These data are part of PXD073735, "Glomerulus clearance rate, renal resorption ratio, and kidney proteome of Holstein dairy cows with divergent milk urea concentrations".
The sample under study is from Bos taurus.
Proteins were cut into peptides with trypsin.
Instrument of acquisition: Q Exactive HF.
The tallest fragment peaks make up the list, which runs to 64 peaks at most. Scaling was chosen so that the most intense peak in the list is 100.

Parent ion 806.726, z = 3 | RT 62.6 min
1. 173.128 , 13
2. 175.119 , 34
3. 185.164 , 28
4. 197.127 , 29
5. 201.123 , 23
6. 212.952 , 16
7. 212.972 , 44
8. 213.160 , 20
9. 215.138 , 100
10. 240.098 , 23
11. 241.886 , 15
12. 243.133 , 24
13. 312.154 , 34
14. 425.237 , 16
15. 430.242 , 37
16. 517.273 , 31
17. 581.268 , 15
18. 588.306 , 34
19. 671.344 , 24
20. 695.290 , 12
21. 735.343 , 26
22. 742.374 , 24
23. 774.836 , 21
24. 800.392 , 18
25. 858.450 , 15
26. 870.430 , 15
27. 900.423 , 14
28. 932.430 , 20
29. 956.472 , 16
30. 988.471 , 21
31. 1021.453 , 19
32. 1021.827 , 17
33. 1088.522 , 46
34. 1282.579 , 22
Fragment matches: y1 +R = 175.119, y4 +PAS = 430.242, y5 +S = 517.273, y6 +A = 588.306, y7 +M[Oxidation] = 735.343, y10 +SQA = 1021.453, y12 +NF = 1282.579, y14 2+ +HE = 774.836, y18 2+ = 988.471, y20 2+ +SL = 1088.522, b2 +EI = 243.133, y7-CH4SO = 671.344, y18-CH4SO 2+ = 956.472, b3-H2O = 312.154, b4-H2O = 425.237, a2 = 215.138, IS-CO internal = 173.128, IS internal = 201.123
Peptide: EISLLNSIHENFSQAM[Oxidation]ASPASR [probable]
Modifications: oxidation on M16; Chemical formula: C102H164N30O36S; Matched intensity: 62%; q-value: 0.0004; Protein match: Coiled-coil domain-containing protein 93 (CCDC93, A0AAA9RRF6); Organism: Bos taurus; Observed mass: 2417.156 Da; Order not fixed by the main ion series: E1-I2, S3-L4, L5-I8, H9-E10, N11-F12, S13-A15, P19-S21